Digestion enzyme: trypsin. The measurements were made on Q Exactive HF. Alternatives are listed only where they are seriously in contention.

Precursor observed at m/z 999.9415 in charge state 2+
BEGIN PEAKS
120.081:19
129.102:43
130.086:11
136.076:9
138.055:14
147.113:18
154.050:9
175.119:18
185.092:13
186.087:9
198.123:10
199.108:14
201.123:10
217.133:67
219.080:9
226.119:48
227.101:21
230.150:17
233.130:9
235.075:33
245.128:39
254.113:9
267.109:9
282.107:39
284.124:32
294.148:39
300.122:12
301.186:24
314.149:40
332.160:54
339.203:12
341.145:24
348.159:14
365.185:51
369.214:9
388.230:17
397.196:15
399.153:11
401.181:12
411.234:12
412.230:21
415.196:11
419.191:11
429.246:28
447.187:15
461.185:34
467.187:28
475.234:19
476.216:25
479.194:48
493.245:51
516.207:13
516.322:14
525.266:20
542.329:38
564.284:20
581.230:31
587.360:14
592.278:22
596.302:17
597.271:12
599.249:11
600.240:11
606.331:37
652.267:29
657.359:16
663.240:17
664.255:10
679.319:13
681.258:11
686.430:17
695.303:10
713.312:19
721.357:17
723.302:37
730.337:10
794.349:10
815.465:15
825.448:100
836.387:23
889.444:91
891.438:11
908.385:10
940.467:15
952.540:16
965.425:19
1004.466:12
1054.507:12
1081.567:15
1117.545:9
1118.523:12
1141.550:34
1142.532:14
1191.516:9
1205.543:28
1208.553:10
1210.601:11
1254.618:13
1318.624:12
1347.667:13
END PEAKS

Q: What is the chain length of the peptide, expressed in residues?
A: Residues: 18.

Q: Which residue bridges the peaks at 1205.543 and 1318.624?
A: The residue mass of leucine or isoleucine (L/I) is 113.084, which matches the gap of 113.081.

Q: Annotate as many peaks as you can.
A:
y1 147.113
y2 294.148
y3 365.185
y4 493.245
y5 606.331
y6 721.357
y8 889.444
y9 1004.466
y10 1118.523
y11 1205.543
y12 1318.624
b3 300.122
b4 447.187
b6 681.258
b7 794.349
y1-H2O 129.102
y1-NH3 130.086
y2-CH4SO 230.150
y3-CH4SO 301.186
y3-NH3 348.159
y4-CH4SO 429.246
y4-H2O 475.234
y4-NH3 476.216
y5-CH4SO 542.329
y6-CH4SO 657.359
y8-CH4SO 825.448
y11-CH4SO 1141.550
b3-H2O 282.107
b5-H2O 516.207
b6-H2O 663.240
b7-CH4SO 730.337
a4 419.191
DPA internal 284.124
SPF-H2O internal 314.149
SPF internal 332.160
DPAD internal 399.153
PFSM[Oxidation] internal 479.194
PADIQ internal 525.266
PFSM[Oxidation]I internal 592.278
PADIQA internal 596.302
immonium F 120.081

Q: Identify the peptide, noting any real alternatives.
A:
- DSPFSM[Oxidation]ISNDPADIQAM[Oxidation]K: 99%

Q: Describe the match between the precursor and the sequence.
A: Theoretical m/z 999.9428; mass error -1.3 ppm.

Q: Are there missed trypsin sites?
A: No, none.